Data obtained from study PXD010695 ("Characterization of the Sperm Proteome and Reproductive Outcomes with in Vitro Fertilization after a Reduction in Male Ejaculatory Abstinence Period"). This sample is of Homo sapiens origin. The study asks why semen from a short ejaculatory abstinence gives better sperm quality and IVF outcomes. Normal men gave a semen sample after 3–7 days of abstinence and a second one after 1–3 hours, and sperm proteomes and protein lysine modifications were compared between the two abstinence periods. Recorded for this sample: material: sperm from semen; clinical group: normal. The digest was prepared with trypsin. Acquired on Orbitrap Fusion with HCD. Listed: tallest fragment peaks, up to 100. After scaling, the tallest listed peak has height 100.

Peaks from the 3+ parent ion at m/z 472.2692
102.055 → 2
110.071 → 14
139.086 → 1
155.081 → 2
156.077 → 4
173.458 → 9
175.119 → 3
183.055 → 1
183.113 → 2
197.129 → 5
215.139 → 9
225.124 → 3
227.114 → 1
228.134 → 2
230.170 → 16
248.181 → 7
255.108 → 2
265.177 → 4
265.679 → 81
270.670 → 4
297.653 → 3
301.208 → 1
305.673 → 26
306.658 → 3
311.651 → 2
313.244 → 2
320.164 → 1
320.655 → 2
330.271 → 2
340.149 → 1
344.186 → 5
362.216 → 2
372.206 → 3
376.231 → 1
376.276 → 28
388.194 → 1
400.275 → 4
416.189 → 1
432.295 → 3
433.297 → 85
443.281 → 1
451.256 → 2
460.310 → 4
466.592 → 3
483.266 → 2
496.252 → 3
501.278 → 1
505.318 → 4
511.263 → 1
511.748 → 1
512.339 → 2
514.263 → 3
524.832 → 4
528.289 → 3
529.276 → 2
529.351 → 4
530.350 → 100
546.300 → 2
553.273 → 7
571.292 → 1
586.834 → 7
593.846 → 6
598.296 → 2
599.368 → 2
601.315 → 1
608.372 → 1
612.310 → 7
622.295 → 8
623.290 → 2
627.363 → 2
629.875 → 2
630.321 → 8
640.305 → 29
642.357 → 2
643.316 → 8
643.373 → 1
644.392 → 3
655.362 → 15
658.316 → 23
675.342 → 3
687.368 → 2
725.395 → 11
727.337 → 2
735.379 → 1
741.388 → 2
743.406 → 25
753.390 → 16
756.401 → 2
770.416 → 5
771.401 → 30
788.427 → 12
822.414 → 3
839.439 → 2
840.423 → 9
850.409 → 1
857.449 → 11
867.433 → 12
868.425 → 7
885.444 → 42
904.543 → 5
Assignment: EIDRGSLNPGK(tmt) - 0.99
Modifications: a TMT 6/10/11-plex tag on K11 | Chemical formula: C57[13C]4H104N17[15N]O20 | Calculated mass: 1413.7779 Da | Precursor error: +5.6 ppm | Bonds covered: 8 of 10 | Organism: Homo sapiens | Observed mass: 1413.786 Da | Residues the ladder does not order: D3-R4, G5-S6
Peak assignments:
ion	m/z
y3	530.35
y2	433.30
y3++	265.68
b8	885.44
b7	771.40
b6-H2O	640.31
y1	376.28
a7	743.41
b6	658.32
intact tag	230.17
b7-H2O	753.39
b8-H2O	867.43
a8	857.45
a2	215.14
a6	630.32
b8-NH3	868.43
y9++	586.83
b5-H2O	553.27
parent-NH3+++	466.59
b4-H2O	496.25
b4	514.26
y4	644.39
b2-H2O	225.12
a1	102.06
y3-H2O	512.34
int(LN)	228.13
b6-H2O++	320.66
y4-NH3	627.36
int(PG)	155.08
y10++	643.37
b3-H2O	340.15
int(DRGS)	416.19
b10-NH3++	511.75